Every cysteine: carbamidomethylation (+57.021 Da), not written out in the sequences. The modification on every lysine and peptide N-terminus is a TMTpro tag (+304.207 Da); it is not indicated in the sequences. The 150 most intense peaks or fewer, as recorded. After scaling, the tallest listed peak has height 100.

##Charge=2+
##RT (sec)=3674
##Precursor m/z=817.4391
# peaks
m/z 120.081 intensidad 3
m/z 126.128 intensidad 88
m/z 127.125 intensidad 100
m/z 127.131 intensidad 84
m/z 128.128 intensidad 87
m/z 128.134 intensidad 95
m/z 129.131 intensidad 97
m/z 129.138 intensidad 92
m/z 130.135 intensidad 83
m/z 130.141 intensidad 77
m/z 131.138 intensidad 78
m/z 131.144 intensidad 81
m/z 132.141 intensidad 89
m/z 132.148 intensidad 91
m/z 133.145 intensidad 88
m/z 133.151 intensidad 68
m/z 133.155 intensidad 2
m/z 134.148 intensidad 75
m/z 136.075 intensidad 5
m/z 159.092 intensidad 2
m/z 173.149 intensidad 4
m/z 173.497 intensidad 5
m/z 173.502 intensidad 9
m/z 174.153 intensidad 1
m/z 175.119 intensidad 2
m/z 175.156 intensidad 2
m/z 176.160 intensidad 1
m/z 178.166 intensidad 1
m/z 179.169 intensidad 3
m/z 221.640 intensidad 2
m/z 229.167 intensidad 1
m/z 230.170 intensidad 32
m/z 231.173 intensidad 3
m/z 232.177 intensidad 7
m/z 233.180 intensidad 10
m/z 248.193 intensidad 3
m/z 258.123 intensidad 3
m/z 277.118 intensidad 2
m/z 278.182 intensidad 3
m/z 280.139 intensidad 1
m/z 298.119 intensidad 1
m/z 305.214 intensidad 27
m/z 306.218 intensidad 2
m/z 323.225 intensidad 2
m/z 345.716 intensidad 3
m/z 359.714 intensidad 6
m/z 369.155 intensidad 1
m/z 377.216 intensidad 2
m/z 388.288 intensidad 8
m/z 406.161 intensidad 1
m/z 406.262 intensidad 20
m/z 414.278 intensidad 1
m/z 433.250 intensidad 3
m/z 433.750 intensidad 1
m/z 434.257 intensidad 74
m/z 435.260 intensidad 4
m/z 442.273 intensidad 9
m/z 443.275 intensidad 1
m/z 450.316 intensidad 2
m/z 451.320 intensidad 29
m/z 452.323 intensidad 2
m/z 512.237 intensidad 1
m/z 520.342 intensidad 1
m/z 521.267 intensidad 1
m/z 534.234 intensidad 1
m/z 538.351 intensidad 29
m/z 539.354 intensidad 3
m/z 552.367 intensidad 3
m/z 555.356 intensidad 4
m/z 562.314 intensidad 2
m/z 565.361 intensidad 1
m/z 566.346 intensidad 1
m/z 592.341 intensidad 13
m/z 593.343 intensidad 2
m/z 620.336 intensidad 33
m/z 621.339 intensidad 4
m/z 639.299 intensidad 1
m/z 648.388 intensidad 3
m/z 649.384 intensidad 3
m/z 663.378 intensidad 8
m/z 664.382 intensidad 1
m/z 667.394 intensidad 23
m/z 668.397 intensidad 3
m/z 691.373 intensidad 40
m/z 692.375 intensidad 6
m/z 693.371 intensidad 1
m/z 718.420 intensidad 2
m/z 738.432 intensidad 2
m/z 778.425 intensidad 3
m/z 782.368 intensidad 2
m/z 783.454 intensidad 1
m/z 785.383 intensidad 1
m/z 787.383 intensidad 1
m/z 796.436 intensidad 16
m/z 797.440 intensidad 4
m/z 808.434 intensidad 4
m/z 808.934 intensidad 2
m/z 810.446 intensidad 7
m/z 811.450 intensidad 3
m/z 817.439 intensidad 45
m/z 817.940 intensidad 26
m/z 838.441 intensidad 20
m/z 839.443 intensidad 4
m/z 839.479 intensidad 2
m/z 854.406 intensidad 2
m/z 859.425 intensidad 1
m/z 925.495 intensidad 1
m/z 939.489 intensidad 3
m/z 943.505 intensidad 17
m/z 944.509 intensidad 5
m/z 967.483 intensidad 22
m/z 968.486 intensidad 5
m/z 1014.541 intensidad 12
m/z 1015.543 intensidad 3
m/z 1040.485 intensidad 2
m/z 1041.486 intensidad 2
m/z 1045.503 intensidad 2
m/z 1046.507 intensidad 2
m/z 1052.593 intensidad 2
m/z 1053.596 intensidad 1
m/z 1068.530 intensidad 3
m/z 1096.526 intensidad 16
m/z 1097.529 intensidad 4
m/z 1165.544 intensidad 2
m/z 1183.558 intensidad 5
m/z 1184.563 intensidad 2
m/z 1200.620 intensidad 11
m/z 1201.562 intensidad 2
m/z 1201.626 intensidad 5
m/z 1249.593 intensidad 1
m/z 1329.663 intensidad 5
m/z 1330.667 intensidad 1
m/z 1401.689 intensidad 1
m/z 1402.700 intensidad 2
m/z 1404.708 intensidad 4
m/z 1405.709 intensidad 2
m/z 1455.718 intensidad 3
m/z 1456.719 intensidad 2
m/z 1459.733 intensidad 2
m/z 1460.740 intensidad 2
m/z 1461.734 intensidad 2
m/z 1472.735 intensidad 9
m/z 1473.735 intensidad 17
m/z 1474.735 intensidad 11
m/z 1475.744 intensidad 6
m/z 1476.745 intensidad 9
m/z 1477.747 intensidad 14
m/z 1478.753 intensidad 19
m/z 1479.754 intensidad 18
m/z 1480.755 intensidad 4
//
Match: EWAFEESK [0.99]
Chemical formula: C63[13C]14H114N12[15N]4O22; Matched intensity: 86%; Bonds covered: 7 of 7; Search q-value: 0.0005; Neutral mass: 1632.864 Da
Identified fragments: tag reporter = 127.125, tag reporter = 129.131, tag reporter = 128.134, tag reporter = 129.138, tag reporter = 132.148, tag reporter = 132.141, tag reporter = 126.128, tag reporter = 133.145, tag reporter = 128.128, tag reporter = 127.131, tag reporter = 130.135, tag reporter = 131.144, tag reporter = 131.138, tag reporter = 130.141, tag reporter = 134.148, b1 = 434.257, tag reporter = 133.151, p++ = 817.439, b3 = 691.373, b2 = 620.336, y1 = 451.320, y2 = 538.351, tag ion = 305.214, p++ isotope = 817.940, y3 = 667.394, b5 = 967.483, a1 = 406.262, b4 = 838.441, y5 = 943.505, b6 = 1096.526, y4 = 796.436, a2 = 592.341, y6 = 1014.541, y7 = 1200.620, a3 = 663.378, a4 = 810.446, b3 isotope = 692.375, y5 isotope = 944.509, b7 = 1183.558, y7 isotope = 1201.626, b5 isotope = 968.486, b1 isotope = 435.260, p-H2O++ = 808.434, b4 isotope = 839.443, b6 isotope = 1097.529, b2 isotope = 621.339, y4 isotope = 797.440, y3-H2O = 649.384, a5 = 939.489, immonium F = 120.081, a4 isotope = 811.450, y4-H2O = 778.425, internal-WA = 258.123, y6 isotope = 1015.543, y2 isotope = 539.354, a6 = 1068.530, y3 isotope = 668.397, b7 isotope = 1184.563, y1 isotope = 452.323, internal-FE = 277.118, a2 isotope = 593.343, p-H2O++ isotope = 808.934, tag ion isotope = 306.218, b7-H2O = 1165.544, immonium W = 159.092, tag reporter = 133.155, y5-H2O = 925.495, internal-FEE = 406.161, y2-H2O = 520.342, internal-WAFE = 534.234, a3 isotope = 664.382

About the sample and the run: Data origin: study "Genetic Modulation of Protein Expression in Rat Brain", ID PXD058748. The analysed material came from Rattus norvegicus. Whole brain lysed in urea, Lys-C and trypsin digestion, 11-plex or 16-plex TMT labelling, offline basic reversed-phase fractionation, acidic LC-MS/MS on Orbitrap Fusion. Recorded for this sample: material: whole brain. Digestion of the proteins employed trypsin. Acquired on Orbitrap Fusion with HCD.